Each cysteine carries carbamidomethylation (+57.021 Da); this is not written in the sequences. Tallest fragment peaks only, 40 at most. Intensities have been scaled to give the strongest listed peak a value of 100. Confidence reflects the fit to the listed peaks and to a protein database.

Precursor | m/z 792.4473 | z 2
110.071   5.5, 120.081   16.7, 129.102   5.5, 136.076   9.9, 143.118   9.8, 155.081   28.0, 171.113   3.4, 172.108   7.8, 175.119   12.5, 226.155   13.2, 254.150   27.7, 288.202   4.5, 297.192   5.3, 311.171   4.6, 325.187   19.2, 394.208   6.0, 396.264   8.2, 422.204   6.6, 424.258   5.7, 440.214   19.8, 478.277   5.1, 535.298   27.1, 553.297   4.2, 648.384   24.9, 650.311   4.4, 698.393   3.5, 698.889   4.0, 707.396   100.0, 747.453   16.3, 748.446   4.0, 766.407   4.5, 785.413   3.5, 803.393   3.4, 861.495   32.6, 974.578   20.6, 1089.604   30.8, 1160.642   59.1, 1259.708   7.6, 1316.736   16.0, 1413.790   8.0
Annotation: [(175.119, "y_1"), (478.277, "y_4"), (535.298, "y_5"), (648.384, "y_6"), (747.453, "y_7"), (861.495, "y_8"), (974.578, "y_9"), (1089.604, "y_10"), (1160.642, "y_11"), (1259.708, "y_12"), (1316.736, "y_13"), (1413.790, "y_14"), (707.396, "y_14++"), (171.113, "b_2"), (325.187, "b_4"), (424.258, "b_5"), (698.393, "y_14-H2O++"), (698.889, "y_14-NH3++"), (143.118, "a_2"), (297.192, "a_4"), (396.264, "a_5"), (155.081, "internal-PG"), (254.150, "internal-PGV"), (440.214, "internal-PGVAD"), (553.297, "internal-PGVADL"), (120.081, "immonium F")]
Best match: GLPGVADLNVLGGFVR, confident, 99%
Mods: none | Mass error: -1.9 ppm | Share of listed intensity explained: 86% | Bond coverage: 12 of 15 | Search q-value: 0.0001 | Measured neutral mass: 1582.880 Da | Residues whose order the peaks leave open: G1-L2, G13-V15

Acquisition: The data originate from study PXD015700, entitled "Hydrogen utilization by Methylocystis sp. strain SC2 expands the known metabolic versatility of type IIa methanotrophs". Species of origin: Methylocystis hydrogenophila. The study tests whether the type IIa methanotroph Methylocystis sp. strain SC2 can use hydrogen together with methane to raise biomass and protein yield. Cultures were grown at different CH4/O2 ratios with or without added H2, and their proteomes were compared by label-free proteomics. Conditions of this sample: strain: SC2; material: cells. Proteins were digested with trypsin. Instrument used: Q Exactive.